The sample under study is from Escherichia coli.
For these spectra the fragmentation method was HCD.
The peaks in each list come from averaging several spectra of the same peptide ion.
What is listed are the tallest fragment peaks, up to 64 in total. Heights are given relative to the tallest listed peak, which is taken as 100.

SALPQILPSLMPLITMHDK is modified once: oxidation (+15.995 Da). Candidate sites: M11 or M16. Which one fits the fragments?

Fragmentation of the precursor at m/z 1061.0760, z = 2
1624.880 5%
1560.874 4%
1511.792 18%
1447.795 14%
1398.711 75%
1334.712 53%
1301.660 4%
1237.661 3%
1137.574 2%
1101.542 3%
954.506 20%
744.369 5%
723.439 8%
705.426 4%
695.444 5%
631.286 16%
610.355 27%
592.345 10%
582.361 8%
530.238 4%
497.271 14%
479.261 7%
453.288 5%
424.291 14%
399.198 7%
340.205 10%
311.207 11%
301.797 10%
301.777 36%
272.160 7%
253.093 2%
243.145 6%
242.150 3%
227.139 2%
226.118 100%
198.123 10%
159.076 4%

The assignment to M11 agrees with y(5) at 631.286, y(6) at 744.369 and y(8) at 954.506, while the assignment to M16 does not. Assigned site M11: SALPQILPSLM(+15.99)PLITMHDK.

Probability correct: 0.99
Peak annotations: [(399.198, "y(3)"), (530.238, "y(4)"), (631.286, "y(5)"), (744.369, "y(6)"), (954.506, "y(8)"), (1101.542, "y(9)"), (1301.660, "y(11)"), (1398.711, "y(12)"), (1511.792, "y(13)"), (1624.880, "y(14)"), (159.076, "b(2)"), (272.160, "b(3)"), (497.271, "b(5)"), (610.355, "b(6)"), (723.439, "b(7)"), (1237.661, "y(11)-CH4SO"), (1334.712, "y(12)-CH4SO"), (1447.795, "y(13)-CH4SO"), (1560.874, "y(14)-CH4SO"), (479.261, "b(5)-H2O"), (592.345, "b(6)-H2O"), (705.426, "b(7)-H2O"), (582.361, "a(6)"), (695.444, "a(7)"), (198.123, "PQ-CO internal"), (226.118, "PQ internal"), (242.150, "QI internal"), (253.093, "HD internal")]